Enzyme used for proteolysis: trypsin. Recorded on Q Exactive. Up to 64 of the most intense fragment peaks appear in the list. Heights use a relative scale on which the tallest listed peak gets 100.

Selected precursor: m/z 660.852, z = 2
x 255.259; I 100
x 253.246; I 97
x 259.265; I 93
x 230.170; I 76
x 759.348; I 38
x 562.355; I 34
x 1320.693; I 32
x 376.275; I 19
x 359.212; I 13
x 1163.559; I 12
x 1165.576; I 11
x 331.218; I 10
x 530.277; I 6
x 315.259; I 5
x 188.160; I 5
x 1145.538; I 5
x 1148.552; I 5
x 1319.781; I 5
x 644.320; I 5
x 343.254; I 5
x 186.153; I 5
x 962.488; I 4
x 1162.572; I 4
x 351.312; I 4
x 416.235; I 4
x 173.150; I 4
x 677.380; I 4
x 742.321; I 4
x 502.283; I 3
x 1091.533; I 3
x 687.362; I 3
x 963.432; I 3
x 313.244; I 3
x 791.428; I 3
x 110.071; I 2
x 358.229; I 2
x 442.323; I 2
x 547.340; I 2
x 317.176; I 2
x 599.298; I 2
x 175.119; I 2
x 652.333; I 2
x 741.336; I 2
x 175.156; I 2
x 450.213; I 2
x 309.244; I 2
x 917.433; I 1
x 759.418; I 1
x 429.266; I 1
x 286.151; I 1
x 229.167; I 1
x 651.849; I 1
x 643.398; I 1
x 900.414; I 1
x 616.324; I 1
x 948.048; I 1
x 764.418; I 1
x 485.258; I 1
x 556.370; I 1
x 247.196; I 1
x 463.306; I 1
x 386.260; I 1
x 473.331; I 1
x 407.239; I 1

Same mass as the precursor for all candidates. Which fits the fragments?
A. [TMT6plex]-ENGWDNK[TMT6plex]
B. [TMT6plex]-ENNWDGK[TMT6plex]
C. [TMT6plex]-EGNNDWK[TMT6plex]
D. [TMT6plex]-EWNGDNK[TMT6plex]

The answer is C.

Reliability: confident, 99%
Annotated peaks:
- y1, 376.275
- y2, 562.355
- y3, 677.380
- y4, 791.428
- y6, 962.488
- b1, 359.212
- b2, 416.235
- b3, 530.277
- b4, 644.320
- b5, 759.348
- b5-H2O, 741.336
- b5-NH3, 742.321
- a1, 331.218
- a3, 502.283
- a4, 616.324
- p-H2O 2+, 651.849
- p-NH3 2+, 652.333
- p, 1320.693
- tag ion, 230.170